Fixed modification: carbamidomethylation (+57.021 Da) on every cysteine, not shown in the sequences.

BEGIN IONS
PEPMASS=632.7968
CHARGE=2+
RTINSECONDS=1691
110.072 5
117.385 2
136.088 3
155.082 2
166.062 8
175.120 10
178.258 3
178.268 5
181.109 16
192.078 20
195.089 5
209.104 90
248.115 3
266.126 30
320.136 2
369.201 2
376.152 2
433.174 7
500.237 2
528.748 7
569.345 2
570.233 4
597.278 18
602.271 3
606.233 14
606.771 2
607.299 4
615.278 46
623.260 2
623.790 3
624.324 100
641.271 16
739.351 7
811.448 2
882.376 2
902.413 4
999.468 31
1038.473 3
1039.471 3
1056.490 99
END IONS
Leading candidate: AHGPYDPSAGHR
Certainty: 99%
Alternatives: none
Mods: none | Chemical formula: C54H77N19O17 | Theoretical neutral mass: 1263.5745 Da | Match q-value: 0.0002 | Species: Rhizobium etli | Measured neutral mass: 1263.579 Da | Stretches of unproven order: P7-A9, G10-H11
Fragment ions:
ion	m/z
imm H	110.072
GP internal	155.082
y1	175.120
a2	181.109
HG internal	195.089
b2	209.104
b3-H2O	248.115
b3	266.126
y3	369.201
PYD internal	376.152
GPYD internal	433.174
y9^2	500.237
y10^2	528.748
y11^2	597.278
y6-NH3	607.299
b6-H2O	623.260
prec-H2O^2	623.790
y6	624.324
b6	641.271
y7	739.351
y8	902.413
y9	999.468
y10-H2O	1038.473
y10-NH3	1039.471
y10	1056.490

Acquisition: Taxon: Rhizobium etli CFN 42. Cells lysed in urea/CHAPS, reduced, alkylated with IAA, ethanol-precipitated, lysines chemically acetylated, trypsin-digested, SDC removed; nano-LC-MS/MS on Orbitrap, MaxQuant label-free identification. Proteins were cut into peptides with trypsin. The spectra come from LTQ, and fragmentation was by HCD.